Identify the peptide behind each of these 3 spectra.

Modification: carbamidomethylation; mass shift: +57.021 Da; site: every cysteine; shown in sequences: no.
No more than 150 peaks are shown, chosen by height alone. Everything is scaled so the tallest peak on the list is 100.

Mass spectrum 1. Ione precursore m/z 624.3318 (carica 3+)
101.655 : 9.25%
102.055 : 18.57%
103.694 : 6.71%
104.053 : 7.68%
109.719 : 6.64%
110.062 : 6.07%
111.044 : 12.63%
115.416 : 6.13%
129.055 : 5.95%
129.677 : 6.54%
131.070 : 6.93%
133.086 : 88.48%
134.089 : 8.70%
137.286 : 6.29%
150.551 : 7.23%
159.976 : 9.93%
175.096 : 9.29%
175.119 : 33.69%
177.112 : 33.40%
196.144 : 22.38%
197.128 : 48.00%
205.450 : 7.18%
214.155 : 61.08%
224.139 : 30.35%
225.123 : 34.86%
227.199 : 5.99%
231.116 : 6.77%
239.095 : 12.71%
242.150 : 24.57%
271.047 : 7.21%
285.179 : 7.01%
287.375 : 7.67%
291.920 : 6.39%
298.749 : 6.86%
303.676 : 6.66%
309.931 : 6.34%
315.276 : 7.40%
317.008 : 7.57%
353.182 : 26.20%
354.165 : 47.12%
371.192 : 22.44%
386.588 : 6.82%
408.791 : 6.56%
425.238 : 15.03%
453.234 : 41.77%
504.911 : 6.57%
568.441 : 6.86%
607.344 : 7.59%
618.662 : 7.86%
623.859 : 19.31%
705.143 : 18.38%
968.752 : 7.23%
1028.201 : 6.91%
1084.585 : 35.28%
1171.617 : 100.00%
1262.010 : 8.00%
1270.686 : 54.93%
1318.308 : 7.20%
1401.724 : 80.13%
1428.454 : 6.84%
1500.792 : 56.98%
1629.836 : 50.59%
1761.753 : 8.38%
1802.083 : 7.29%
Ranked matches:
1) QLEVMVSGPGAGRETAIR	probable, 90%
Theoretical neutral mass: 1869.9731 Da; Precursor error: +0.3 ppm
Annotated peaks: 175.119 is y1, 1084.585 is y11, 1171.617 is y12, 1270.686 is y13, 1401.724 is y14, 1500.792 is y15, 1629.836 is y16, 242.150 is b2, 371.192 is b3, 224.139 is b2-H2O, 225.123 is b2-NH3, 353.182 is b3-H2O, 354.165 is b3-NH3, 453.234 is b4-NH3, 214.155 is a2, 618.662 is precursor-NH3(3+), 231.116 is internal VM, 102.055 is imm. E, 104.053 is imm. M

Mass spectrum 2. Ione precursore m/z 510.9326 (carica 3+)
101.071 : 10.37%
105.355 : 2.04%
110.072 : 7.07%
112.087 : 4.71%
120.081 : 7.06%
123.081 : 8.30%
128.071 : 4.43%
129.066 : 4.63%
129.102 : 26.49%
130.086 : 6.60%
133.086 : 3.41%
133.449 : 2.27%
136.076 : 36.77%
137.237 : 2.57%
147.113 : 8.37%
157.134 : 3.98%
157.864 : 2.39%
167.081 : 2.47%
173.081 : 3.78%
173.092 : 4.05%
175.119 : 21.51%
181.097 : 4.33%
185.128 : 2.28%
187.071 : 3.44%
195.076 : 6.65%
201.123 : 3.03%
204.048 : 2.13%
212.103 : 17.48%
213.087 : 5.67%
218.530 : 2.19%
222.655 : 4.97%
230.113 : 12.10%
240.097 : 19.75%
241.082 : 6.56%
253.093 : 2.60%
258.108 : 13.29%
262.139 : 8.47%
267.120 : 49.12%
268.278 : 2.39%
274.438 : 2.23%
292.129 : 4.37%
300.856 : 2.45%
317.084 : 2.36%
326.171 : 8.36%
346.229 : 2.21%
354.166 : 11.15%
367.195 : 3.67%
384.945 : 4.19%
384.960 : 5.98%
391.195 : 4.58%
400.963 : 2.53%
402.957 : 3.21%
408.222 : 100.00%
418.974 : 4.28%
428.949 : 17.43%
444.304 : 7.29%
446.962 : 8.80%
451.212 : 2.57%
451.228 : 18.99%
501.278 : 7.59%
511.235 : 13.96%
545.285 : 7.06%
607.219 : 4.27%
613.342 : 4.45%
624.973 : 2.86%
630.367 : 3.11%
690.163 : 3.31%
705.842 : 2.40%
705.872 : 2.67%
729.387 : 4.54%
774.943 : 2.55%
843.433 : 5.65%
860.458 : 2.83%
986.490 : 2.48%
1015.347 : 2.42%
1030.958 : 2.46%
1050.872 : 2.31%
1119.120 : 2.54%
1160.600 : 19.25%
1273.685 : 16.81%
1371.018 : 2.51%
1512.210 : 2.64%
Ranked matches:
1) QEIATQTEADLRR	secure, 99%
Theoretical neutral mass: 1529.7798 Da; Precursor error: -2.5 ppm
Annotated peaks: 175.119 is y1, 444.304 is y3, 222.655 is y3(2+), 630.367 is y5, 860.458 is y7, 545.285 is y9(2+), 1160.600 is y10, 1273.685 is y11, 258.108 is b2, 613.342 is y5-NH3, 843.433 is y7-NH3, 240.097 is b2-H2O, 241.082 is b2-NH3, 354.166 is b3-NH3, 101.071 is a1, 230.113 is a2, 112.087 is imm. R-NH3

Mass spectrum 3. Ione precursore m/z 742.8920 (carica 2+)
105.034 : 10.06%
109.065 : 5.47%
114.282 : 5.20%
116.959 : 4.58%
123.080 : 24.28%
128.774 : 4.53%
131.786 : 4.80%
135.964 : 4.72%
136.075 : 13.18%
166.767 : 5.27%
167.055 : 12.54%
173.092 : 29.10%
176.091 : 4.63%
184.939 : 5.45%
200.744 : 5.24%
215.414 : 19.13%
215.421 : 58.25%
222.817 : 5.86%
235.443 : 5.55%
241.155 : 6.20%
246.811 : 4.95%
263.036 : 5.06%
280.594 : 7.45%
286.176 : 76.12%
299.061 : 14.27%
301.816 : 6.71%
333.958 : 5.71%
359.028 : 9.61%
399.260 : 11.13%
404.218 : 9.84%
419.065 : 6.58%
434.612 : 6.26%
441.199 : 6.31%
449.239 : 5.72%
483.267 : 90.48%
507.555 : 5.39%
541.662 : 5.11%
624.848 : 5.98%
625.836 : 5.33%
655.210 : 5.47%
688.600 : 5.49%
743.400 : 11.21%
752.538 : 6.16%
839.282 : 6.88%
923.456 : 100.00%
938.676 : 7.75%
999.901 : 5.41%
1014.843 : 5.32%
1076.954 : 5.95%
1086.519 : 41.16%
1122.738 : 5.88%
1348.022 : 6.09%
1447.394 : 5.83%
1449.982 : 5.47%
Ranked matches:
1) TALLYPLDDPNPR	probable, 90%
Theoretical neutral mass: 1483.7671 Da; Precursor error: +1.6 ppm
Annotated peaks: 483.267 is y4, 923.456 is y8, 1086.519 is y9, 173.092 is b2, 286.176 is b3, 399.260 is b4, 441.199 is internal PLDD, 136.075 is imm. Y

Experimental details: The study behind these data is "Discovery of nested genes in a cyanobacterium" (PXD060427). The sample is from Synechocystis sp. PCC 6803. The proteins had been digested by trypsin. Instrument of acquisition: Q Exactive HF. Fragment peaks have been charge-reduced to 1+ wherever their charge could be determined.